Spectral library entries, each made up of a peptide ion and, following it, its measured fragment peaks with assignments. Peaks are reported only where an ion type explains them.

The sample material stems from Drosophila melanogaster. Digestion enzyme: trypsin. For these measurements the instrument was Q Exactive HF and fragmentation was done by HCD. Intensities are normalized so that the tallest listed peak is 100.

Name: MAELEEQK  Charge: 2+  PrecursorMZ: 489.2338
84.045 = 9% imm E-H2O, 84.081 = 9% imm K-NH3, 86.097 = 15% imm L/I, 101.072 = 10% imm Q, 102.055 = 11% imm E
104.053 = 100% imm M, 129.103 = 18% y1-H2O, 130.086 = 6% y1-NH3, 147.113 = 11% y1, 175.090 = 86% a2
201.087 = 9% AE internal, 203.085 = 43% b2, 215.139 = 4% EL-CO internal, 225.123 = 3% EL-H2O internal, 241.082 = 6% EE-H2O internal
243.134 = 8% EL internal, 257.161 = 9% y2-H2O, 258.145 = 17% y2-NH3, 259.092 = 7% EE internal, 275.171 = 21% y2
332.126 = 18% b3, 354.166 = 3% ELE-H2O internal, 372.178 = 9% ELE internal, 386.202 = 14% y3-H2O, 404.210 = 11% y3
443.216 = 2% AELE internal, 515.245 = 7% y4-H2O, 533.257 = 17% y4, 646.343 = 31% y5, 757.374 = 9% y6-H2O
775.383 = 32% y6, 846.421 = 35% y7
Probability: 0.99

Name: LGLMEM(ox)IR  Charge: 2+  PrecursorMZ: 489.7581
84.045 = 2% imm E-H2O, 86.097 = 100% imm L/I, 104.053 = 3% imm M, 143.118 = 7% a2, 171.113 = 8% b2
175.119 = 9% y1, 284.197 = 5% b3, 288.203 = 2% y2, 348.165 = 2% y5 2+, 371.241 = 2% y3-CH4SO
435.238 = 4% y3, 500.283 = 9% y4-CH4SO, 564.281 = 13% y4, 631.325 = 15% y5-CH4SO, 695.323 = 17% y5
744.406 = 5% y6-CH4SO, 801.429 = 14% y7-CH4SO, 808.403 = 3% y6, 865.431 = 8% y7
Probability: 0.99